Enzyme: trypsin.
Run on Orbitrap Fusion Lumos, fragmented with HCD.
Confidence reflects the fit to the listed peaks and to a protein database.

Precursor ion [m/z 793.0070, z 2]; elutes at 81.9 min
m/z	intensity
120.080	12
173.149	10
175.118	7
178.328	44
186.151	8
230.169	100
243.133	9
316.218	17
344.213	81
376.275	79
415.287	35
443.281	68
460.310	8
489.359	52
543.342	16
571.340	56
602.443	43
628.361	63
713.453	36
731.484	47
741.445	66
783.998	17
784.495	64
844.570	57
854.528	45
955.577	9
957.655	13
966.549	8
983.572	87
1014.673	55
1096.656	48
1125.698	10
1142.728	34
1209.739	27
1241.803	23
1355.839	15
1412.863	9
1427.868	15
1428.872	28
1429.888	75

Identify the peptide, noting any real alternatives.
{"(tmt)-NVQGIIEILK(tmt)": "very high"}

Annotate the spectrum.
230.17,whole tag
243.13,internal IE
316.22,a_1
344.21,b_1
376.28,y_1
415.29,a_2
443.28,b_2
489.36,y_2
543.34,a_3
571.34,b_3
602.44,y_3
628.36,b_4
713.45,a_5
731.48,y_4
741.45,b_5
784.00,precursor-H2O²⁺
784.50,precursor-NH3²⁺
844.57,y_5
854.53,b_6
955.58,a_7
957.66,y_6
966.55,b_7-NH3
983.57,b_7
1014.67,y_7
1096.66,b_8
1125.70,y_8-NH3
1142.73,y_8
1209.74,b_9
1241.80,y_9

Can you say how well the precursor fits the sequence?
Using the theoretical m/z of 793.0081, one obtains an error of -1.4 ppm.